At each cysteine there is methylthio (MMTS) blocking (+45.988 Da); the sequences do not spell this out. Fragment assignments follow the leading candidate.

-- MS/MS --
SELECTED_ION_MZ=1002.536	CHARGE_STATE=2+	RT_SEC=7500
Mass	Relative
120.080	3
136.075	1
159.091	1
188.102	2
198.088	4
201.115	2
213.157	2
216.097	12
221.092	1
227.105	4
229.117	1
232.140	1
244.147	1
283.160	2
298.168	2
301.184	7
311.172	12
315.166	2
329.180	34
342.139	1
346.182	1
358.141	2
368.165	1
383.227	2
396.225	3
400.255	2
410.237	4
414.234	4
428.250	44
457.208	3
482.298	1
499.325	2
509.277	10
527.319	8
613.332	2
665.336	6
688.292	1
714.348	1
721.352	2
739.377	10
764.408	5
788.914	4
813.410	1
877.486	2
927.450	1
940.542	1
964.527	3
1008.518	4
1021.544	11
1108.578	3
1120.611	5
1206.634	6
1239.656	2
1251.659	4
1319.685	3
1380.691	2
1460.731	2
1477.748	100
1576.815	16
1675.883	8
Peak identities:
232.140,y2 +GR
346.182,y3 +N
665.336,y6 +GVY
764.408,y7 +V
877.486,y8 +I
964.527,y9 +S
1021.544,y10 +G
1120.611,y11 +V
1251.659,y12 +M
1380.691,y13 +E
1477.748,y14 +P
739.377,y14^2+
1576.815,y15 +V
788.914,y15^2+
1675.883,y16 +V
216.097,b2 +NT
329.180,b3 +I
428.250,b4 +V
527.319,b5 +V
1460.731,y14-17
198.088,b2-18
311.172,b3-18
410.237,b4-18
188.102,a2
301.184,a3
400.255,a4
499.325,a5
358.141,PEM internal
457.208,VPEM internal
136.075,immonium Y
Sequences that fit:
* NTIVVPEMVGSIVGVYNGR (0.99)
Modified residues: none | Calculated mass: 2003.0510 Da | Explained intensity: 81% | Backbone bonds with an ion: 14 of 18 | Order taken from the database: N1-T2, G14-Y16, G18-R19

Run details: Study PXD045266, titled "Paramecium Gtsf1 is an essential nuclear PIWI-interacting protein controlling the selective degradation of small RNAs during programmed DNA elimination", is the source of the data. The sample was sourced from Paramecium triaurelia. For digestion, trypsin was used. MS used: LTQ Orbitrap Elite.